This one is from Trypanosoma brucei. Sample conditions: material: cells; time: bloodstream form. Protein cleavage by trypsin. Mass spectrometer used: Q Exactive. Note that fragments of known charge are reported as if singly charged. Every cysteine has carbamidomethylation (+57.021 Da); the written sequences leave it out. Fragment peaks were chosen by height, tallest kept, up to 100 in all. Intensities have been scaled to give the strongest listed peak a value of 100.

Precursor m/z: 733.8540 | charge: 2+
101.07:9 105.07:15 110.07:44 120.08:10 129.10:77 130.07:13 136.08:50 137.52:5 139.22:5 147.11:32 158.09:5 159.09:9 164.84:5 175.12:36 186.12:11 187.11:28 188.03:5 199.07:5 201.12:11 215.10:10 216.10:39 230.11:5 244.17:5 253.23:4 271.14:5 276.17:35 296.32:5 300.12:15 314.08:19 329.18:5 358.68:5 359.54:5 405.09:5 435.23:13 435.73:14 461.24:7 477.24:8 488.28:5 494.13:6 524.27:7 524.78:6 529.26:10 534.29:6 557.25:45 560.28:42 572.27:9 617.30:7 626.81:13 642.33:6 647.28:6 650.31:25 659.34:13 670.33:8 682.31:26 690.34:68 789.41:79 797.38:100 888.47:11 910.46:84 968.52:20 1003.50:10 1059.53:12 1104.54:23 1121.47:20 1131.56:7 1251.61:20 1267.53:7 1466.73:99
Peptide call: SQFGHIFSSAETR (prob. 0.99)
Calculated mass: 1465.6950 Da | Precursor mass error: -1.1 ppm | Matched intensity: 42% | Taxon: Trypanosoma brucei
Explained peaks: y7 (797.38) | y8 (910.46) | y12^2 (690.34) | b5 (557.25) | imm(H) (110.07) | b2 (216.10) | y1 (175.12) | y2 (276.17) | y6 (650.31) | y10 (1104.54) | y11 (1251.61) | imm(F) (120.08) | imm(Q) (101.07) | b6 (670.33) | y11-18^2 (617.30) | y9^2 (524.27) | a6 (642.33) | y1-17 (158.09) | b2-17 (199.07)